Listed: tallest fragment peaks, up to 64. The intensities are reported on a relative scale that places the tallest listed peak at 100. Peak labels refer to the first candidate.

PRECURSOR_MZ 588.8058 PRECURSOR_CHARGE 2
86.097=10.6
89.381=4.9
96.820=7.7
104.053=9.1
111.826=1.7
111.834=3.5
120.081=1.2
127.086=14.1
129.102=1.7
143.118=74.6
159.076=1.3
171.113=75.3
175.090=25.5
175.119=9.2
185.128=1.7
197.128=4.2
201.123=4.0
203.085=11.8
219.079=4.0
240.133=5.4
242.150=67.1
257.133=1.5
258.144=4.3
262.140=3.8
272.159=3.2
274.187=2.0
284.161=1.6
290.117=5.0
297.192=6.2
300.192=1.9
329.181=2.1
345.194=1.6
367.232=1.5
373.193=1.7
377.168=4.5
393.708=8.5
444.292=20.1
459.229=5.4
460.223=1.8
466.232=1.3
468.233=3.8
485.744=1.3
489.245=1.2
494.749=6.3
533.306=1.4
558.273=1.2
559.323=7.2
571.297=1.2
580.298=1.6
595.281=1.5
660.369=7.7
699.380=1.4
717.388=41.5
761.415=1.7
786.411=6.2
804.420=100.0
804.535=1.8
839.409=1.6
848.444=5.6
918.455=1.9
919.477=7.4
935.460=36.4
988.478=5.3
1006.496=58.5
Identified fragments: 175.119 (y1 +R); 274.187 (y2 +V); 444.292 (y4 +GL); 559.323 (y5 +D); 660.369 (y6 +T); 717.388 (y7 +G); 804.420 (y8 +S); 935.460 (y9 +M); 468.233 (y9²⁺); 1006.496 (y10 +A); 171.113 (b2 +AV); 242.150 (b3 +A); 373.193 (b4 +M); 460.223 (b5 +S); 699.380 (y7-H2O); 786.411 (y8-H2O); 393.708 (y8-H2O²⁺); 459.229 (y9-H2O²⁺); 988.478 (y10-H2O); 494.749 (y10-H2O²⁺); 143.118 (a2); 345.194 (a4); 159.076 (int GT); 175.090 (int AM-CO); 203.085 (int AM); 219.079 (int MS); 290.117 (int AMS); 86.097 (L/I immonium); 104.053 (M immonium)
Candidate peptides:
- AVAMSGTDGLVR - secure
PTMs: none
Calculated monoisotopic mass: 1175.5969 Da
Share of listed intensity explained: 84%
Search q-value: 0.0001
Neutral mass: 1175.597 Da
Stretches of unproven order: A1-V2, G9-L10

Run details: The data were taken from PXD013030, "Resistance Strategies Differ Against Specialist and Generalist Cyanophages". Sample conditions: organism: Synechococcus; treatment: uninfected. The digesting enzyme was trypsin. MS2 spectra: HCD, acquired on Q Exactive.